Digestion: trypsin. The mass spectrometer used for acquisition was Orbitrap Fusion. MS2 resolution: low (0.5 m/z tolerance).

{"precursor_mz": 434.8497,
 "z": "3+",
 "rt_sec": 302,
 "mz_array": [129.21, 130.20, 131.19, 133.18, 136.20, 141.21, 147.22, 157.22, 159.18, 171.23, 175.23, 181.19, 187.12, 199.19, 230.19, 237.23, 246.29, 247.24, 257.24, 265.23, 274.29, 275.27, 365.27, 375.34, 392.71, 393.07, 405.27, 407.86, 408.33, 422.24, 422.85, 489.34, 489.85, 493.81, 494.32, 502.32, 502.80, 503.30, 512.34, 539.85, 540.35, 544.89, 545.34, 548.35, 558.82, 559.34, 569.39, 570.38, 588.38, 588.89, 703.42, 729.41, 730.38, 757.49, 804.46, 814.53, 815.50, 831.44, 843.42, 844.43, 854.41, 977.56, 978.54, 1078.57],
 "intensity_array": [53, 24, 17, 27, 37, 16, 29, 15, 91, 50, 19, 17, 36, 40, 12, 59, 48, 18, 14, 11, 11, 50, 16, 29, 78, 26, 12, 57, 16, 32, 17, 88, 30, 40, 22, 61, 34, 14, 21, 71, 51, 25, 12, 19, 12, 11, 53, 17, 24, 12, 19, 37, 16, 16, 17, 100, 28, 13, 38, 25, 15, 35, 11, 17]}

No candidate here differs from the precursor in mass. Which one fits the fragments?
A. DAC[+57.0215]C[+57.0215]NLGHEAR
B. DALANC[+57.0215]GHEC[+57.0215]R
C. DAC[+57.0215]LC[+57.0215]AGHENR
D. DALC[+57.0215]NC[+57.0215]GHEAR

The answer is D, DALC[+57.0215]NC[+57.0215]GHEAR.

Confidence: firm, 99%
Interpreted peaks: y1+ = 175.23; y2+ = 246.29; y3+ = 375.34; y4+ = 512.34; y5+ = 569.39; y6+ = 729.41; y6++ = 365.27; y7+ = 843.42; y7++ = 422.24; y8++ = 502.32; y9++ = 558.82; b2+ = 187.12; y1-H2O+ = 157.22; y4-H2O+ = 494.32; a2+ = 159.18; y5+ M+1 = 570.38; y6+ M+1 = 730.38; y7+ M+1 = 844.43